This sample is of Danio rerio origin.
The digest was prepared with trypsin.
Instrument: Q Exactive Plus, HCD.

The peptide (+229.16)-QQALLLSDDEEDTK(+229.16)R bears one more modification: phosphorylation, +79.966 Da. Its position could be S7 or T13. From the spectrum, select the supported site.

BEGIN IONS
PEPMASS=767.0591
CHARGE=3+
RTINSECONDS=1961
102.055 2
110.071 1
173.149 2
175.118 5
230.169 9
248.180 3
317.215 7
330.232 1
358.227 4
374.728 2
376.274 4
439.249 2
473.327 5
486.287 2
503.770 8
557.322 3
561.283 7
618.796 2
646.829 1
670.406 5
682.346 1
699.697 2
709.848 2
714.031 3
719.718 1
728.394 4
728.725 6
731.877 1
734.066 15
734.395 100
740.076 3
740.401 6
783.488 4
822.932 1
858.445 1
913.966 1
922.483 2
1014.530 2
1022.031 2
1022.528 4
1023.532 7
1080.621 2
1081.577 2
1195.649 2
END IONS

The site is S7, and the peptide is written (+229.16)-QQALLLS(+79.97)DDEEDTK(+229.16)R. Checked against y3^2 at 317.215, y6^2 at 503.770 and y7^2 at 561.283: S7 fits, no fit for T13.

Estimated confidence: 99%
Annotation:
734.395,precursor-98^3
230.169,cleaved tag
503.770,y6^2
317.215,y3^2
561.283,y7^2
670.406,b4
175.118,y1
358.227,b1
783.488,b5
557.322,b3
439.249,y5^2
486.287,b2
374.728,y4^2
1195.649,b9-98
1080.621,b8-98
709.848,y10-98^2
922.483,y14-98^2
102.055,immonium E
618.796,y8^2
822.932,y12-98^2
858.445,y13-98^2
330.232,a1